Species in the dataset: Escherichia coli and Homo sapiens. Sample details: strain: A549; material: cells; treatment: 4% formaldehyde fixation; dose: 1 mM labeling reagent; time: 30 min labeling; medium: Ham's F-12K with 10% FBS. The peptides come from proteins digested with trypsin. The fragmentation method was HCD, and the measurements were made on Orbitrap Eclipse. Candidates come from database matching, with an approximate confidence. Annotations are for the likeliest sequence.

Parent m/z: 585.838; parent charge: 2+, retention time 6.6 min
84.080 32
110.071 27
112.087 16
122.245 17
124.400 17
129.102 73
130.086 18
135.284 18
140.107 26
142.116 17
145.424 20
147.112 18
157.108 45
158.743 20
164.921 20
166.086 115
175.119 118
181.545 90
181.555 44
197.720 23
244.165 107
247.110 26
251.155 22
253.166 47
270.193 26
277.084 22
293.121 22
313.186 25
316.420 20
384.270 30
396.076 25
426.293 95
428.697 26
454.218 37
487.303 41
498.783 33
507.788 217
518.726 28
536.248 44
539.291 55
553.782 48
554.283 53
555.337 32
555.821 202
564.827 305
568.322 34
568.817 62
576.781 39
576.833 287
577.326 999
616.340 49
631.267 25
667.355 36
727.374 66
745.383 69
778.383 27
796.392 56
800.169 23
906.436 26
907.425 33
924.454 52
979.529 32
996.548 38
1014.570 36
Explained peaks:
175.119  y1+ +R
616.340  y6+
745.383  y7+ +E
1014.570  y9+ +LR
507.788  y9++
270.193  b2+ +RL
426.293  b3+ +R
555.337  b4+ +E
498.783  b9++
157.108  y1-H2O+
727.374  y7-H2O+
253.166  b2-NH3+
979.529  b9-NH3+
576.833  p-H2O++
577.326  p-NH3++
112.087  imm(R-NH3)
Ranked matches:
1. RLREAEGALR - probable
Modifications: none; Molecular formula: C48H87N19O15; Theoretical neutral mass: 1169.6629 Da; Intensity explained: 50%; Cleavages seen: 5 of 9; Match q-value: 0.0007; From protein: Pleckstrin homology domain-containing family D member 1 (PLEKHD1, A6NEE1); Location: 364-373; Precursor neutral mass: 1169.661 Da; Order taken from the database: A5-L9
Apparently also in the isolation window: VM(+15.99)QEQGTHPK/2 at m/z 585.78, with y1+ 147.112, y2+ 244.165, b2+ 247.110, y5+ 539.291, y6+ 667.355, y7+ 796.392, y8+ 924.454